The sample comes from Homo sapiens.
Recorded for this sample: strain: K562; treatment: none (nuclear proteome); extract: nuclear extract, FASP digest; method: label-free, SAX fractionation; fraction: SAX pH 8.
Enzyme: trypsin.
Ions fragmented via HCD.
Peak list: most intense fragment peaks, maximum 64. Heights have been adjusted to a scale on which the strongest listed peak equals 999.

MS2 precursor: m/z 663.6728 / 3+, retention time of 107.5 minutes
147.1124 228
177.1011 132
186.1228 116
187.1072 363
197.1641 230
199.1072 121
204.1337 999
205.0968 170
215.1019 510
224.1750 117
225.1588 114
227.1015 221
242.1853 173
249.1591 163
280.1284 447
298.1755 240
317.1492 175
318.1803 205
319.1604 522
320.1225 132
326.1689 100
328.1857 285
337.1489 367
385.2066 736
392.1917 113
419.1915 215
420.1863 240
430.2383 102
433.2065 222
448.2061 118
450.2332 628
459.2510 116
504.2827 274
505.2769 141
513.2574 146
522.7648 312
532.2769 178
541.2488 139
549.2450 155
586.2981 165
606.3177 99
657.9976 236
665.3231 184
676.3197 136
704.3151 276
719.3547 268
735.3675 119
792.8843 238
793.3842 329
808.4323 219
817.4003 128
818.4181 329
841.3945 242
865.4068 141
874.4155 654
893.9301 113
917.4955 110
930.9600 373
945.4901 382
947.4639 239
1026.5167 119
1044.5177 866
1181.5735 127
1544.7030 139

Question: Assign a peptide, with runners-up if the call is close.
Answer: KLYGAQFHPEVGLTEN(deam)GK (prob. 99%)

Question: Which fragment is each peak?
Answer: y1 147.1124, y2 204.1337, y3 319.1604, y4 448.2061, y5 549.2450, y7 719.3547, y8 818.4181, y9 947.4639, y10 1044.5177, y10++ 522.7648, y11 1181.5735, y15++ 792.8843, y16++ 874.4155, y17++ 930.9600, b2 242.1853, b7 808.4323, b8 945.4901, b10++ 586.2981, y2-H2O 186.1228, y2-NH3 187.1072, y10-H2O 1026.5167, y16-H2O++ 865.4068, b2-H2O 224.1750, b2-NH3 225.1588, b9-NH3++ 513.2574, a8 917.4955, p-NH3+++ 657.9976, internal-PE-CO 199.1072, internal-PE 227.1015, internal-PEV 326.1689, internal-YGAQ 420.1863, y15++ M+1 793.3842